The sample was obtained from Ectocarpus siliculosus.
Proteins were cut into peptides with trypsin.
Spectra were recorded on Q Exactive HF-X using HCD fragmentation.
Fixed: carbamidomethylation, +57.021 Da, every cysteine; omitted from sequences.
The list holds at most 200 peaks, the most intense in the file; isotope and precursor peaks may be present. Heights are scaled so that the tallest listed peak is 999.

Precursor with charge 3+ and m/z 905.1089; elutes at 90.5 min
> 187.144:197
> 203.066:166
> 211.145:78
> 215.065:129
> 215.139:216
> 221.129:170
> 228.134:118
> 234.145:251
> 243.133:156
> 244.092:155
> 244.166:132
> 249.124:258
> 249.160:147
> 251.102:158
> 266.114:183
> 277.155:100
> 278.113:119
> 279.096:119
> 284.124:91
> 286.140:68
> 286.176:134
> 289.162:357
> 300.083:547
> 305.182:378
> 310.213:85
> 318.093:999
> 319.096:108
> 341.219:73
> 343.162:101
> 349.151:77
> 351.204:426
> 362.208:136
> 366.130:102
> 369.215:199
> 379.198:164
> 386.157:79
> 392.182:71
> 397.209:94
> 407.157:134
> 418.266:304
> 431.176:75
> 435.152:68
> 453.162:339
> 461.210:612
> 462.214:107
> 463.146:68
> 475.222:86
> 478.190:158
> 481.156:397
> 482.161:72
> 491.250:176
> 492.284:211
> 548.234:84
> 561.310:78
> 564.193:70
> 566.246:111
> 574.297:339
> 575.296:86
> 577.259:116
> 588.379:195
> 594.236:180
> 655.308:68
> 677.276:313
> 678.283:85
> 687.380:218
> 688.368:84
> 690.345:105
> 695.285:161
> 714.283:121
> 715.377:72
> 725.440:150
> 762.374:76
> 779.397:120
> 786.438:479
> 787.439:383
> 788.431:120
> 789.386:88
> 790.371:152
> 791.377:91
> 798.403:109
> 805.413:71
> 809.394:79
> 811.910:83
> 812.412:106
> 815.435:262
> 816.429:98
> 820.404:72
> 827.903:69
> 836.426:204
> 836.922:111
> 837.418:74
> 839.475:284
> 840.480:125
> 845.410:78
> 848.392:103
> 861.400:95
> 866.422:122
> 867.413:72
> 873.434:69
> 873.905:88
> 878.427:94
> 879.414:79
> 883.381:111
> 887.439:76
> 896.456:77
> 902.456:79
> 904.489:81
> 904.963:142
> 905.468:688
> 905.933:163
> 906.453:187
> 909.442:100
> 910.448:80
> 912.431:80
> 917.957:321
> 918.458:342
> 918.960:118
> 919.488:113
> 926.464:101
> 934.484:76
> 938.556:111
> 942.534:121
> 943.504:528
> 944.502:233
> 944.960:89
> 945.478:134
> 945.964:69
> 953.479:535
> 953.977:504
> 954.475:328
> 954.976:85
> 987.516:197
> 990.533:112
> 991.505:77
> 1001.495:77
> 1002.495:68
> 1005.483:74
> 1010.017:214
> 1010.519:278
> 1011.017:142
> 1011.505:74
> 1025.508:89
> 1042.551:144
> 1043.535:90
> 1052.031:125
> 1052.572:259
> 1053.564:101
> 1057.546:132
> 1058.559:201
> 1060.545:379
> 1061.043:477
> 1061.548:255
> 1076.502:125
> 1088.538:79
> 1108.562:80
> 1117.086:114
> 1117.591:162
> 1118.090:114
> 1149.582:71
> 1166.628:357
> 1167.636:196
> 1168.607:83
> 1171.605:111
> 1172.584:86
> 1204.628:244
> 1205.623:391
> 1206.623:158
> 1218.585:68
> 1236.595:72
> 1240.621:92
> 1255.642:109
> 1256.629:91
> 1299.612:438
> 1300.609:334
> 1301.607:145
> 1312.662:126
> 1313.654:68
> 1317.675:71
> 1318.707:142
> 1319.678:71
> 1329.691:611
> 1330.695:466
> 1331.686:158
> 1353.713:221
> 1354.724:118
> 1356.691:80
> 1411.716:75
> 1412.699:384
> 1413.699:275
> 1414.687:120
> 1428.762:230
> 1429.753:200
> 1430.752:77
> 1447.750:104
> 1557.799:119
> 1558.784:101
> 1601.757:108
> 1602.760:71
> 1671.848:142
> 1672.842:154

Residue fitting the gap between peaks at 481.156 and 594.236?
Between the peaks lies a gap of 113.080, matching leucine or isoleucine (L/I), for which the residue mass is 113.084.

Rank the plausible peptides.
DSDYLTIAYNEVYNNVNHGIIASK (confidence 99%)

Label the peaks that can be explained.
187.144: internal LT-28, 203.066: b2, 215.139: internal LT, 234.145: y2, 244.092: internal NE, 249.160: internal YL-28, 251.102: internal DY-28, 277.155: internal YL, 278.113: internal YN, 279.096: internal DY, 286.176: y6-17^2, 300.083: b3-18, 305.182: y3, 318.093: b3, 319.096: b3 iso1, 343.162: internal NEV, 349.151: internal AYN, 366.130: internal SDY, 392.182: internal DYL, 407.157: internal YNE, 418.266: y4, 453.162: a4, 463.146: b4-18, 478.190: internal AYNE, 481.156: b4, 482.161: b4 iso1, 566.246: a5, 594.236: b5, 677.276: b6-18, 678.283: b6-18 iso1, 695.285: b6, 779.397: y14^2, 836.426: y15^2, 836.922: y15^2 iso1, 837.418: y15^2 iso2, 839.475: y8, 840.480: y8 iso1, 861.400: b8-18, 879.414: b8, 909.442: y16-17^2, 917.957: y16^2, 918.458: y16^2 iso1, 918.960: y16^2 iso2, 944.960: y17-17^2, 953.479: y17^2, 953.977: y17^2 iso1, 954.475: y17^2 iso2, 954.976: y17^2 iso3, 1001.495: y18-17^2, 1010.017: y18^2, 1010.519: y18^2 iso1, 1011.017: y18^2 iso2, 1052.031: y19-17^2, 1060.545: y19^2, 1061.043: y19^2 iso1, 1061.548: y19^2 iso2, 1108.562: y20-17^2, 1117.086: y20^2, 1117.591: y20^2 iso1, 1118.090: y20^2 iso2, 1166.628: y11, 1167.636: y11 iso1, 1312.662: y12-17, 1313.654: y12-17 iso1, 1329.691: y12, 1330.695: y12 iso1, 1428.762: y13, 1429.753: y13 iso1, 1430.752: y13 iso2, 1557.799: y14, 1671.848: y15, 1672.842: y15 iso1

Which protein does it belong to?
Mannuronan C-5-epimerase 4 (MEP4, D8LC73), residues 678 to 701.